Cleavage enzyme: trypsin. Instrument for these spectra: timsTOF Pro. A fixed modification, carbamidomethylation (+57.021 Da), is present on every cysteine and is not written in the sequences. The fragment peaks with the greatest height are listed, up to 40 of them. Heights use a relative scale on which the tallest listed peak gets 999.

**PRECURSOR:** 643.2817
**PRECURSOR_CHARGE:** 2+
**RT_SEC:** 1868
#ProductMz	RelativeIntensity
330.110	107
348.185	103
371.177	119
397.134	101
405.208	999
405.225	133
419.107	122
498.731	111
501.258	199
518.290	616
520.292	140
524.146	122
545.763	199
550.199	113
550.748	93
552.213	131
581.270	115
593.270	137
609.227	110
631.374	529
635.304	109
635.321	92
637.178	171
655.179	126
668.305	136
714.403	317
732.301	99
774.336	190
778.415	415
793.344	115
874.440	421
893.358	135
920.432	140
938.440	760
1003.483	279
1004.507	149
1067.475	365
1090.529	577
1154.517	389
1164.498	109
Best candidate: MSECM[Oxidation]LLGSNK
P(correct): 0.99
Modified residues: oxidation on M5
Molecular formula: C50H88N14O19S3
Monoisotopic mass: 1284.5512 Da
Precursor error: -1.9 ppm
Matched intensity: 62%
Bonds covered: 8 of 10
Neutral mass: 1284.549 Da
Order not fixed by the main ion series: S9-K11
Annotated peaks:
* 405.208 = y4
* 938.440 = y8
* 518.290 = y5
* 631.374 = y6
* 874.440 = y8-CH4SO
* 778.415 = y7
* 1154.517 = y10
* 1067.475 = y9
* 1003.483 = y9-CH4SO
* 501.258 = y5-NH3
* 637.178 = b5-H2O
* 920.432 = y8-H2O
* 655.179 = b5
* 524.146 = internal SECM[Oxidation]
* 550.199 = internal ECM[Oxidation]L
* 330.110 = b3-H2O
* 348.185 = y3